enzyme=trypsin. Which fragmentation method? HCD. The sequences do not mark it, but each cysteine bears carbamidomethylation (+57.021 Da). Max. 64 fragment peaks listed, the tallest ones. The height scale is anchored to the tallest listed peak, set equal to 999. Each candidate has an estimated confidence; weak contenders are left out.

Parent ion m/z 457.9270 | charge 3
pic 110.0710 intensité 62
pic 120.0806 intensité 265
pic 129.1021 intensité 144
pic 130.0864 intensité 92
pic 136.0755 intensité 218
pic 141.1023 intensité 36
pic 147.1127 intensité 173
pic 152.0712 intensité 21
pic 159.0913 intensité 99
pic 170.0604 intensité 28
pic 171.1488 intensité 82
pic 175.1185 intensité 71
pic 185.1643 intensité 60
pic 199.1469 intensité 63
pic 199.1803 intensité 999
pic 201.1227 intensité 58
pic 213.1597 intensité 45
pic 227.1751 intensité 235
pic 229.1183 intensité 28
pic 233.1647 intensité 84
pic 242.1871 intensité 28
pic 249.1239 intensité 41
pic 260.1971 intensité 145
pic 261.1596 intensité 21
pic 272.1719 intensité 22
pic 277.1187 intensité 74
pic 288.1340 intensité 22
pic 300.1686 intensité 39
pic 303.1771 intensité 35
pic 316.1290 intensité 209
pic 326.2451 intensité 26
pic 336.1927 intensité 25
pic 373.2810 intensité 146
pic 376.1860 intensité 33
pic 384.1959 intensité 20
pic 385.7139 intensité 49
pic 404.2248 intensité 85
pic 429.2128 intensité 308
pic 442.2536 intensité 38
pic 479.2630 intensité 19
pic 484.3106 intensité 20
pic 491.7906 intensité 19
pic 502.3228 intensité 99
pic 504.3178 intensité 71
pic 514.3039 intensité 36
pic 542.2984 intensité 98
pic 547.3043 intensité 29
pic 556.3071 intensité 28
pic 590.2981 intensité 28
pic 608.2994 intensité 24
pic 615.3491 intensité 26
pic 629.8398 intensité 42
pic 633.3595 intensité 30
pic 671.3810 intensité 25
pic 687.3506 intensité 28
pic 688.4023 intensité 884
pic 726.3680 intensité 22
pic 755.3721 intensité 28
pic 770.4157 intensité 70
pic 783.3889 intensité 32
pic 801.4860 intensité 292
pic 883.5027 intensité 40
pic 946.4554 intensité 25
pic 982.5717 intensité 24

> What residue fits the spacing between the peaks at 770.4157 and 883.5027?
Here the gap is 113.0870, a match for leucine or isoleucine (L/I) with its residue mass of 113.0841.

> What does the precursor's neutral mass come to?
Result 1370.759 Da; calc: (m/z − 1.00728) × 3.

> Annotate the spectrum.
147.1127 y1 +K, 260.1971 y2 +L, 504.3178 y4 +PF, 633.3595 y5 +E, 770.4157 y6 +H, 385.7139 y6^2+, 883.5027 y7 +L, 442.2536 y7^2+, 982.5717 y8 +V, 491.7906 y8^2+, 556.3071 y9^2+ +E, 629.8398 y10^2+ +F, 261.1596 b2 +LF, 129.1021 y1-H2O, 130.0864 y1-NH3, 242.1871 y2-H2O, 615.3491 y5-H2O, 547.3043 y9-H2O^2+, 233.1647 a2, 376.1860 internal FEV, 479.2630 internal EVLH, 110.0710 imm. H, 120.0806 imm. F

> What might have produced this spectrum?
{"LFEVLHEPFLK": "very high"}

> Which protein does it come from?
DNA excision repair protein ERCC-1 (Ercc1, P07903, Mus musculus), residues 285 to 295.

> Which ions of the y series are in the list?
y1, y2, y4, y5, y6, y7, y8, y9 and y10.